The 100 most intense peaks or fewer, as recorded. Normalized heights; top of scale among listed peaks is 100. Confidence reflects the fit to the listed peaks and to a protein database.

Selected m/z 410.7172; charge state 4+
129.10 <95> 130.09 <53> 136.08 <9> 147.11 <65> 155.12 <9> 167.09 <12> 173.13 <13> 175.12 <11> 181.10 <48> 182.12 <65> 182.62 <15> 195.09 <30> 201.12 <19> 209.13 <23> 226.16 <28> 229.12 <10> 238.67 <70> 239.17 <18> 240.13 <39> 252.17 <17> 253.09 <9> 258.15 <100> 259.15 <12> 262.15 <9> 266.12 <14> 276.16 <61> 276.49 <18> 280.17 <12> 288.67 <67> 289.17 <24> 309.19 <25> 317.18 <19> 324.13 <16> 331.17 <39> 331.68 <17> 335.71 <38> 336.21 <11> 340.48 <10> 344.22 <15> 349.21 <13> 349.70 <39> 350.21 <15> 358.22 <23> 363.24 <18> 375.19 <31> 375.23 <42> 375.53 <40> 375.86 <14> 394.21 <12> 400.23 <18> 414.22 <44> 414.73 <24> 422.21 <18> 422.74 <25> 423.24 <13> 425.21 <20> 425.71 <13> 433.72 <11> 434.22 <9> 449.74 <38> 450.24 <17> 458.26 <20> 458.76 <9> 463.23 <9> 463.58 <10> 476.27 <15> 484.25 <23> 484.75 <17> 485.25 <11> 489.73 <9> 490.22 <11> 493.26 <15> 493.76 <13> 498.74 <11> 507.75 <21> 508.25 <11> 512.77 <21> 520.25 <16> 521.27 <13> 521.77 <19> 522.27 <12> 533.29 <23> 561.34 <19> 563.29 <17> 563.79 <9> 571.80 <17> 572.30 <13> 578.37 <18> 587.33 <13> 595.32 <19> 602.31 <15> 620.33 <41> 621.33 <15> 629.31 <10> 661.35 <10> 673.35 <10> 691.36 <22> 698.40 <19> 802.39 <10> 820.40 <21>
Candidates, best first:
* (+57.02)-KPMVLGHEASGTVEK: toss-up, 45%
* KPM(+57.02)VLGHEASGTVEK: long shot, 30%
* KPMVLGH(+57.02)EASGTVEK: long shot, 5%
The doubt is over which residue is modified.
Organism: Homo sapiens | Precursor neutral mass: 1638.840 Da
Labelled peaks, assuming the first: y1-H2O at 129.10, y1-NH3 at 130.09, y1 at 147.11, y2-H2O at 258.15, y2-H2O 13C at 259.15, y2 at 276.16, int GHE at 324.13, y3 at 375.23, b3 at 414.22, y4-H2O at 458.26, y4 at 476.27, y10-H2O++ at 498.74, y10++ at 507.75, y10++ 13C at 508.25, y5 at 533.29, y6-H2O at 602.31, y6 at 620.33, y6 13C at 621.33, y7-H2O at 673.35, y7 at 691.36, y8-H2O at 802.39, y8 at 820.40

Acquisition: Source species: Homo sapiens. Recorded for this sample: material: lens fiber cells; extract: urea-insoluble fraction. Protein cleavage by trypsin. Note that the data were acquired on Q Exactive with HCD fragmentation.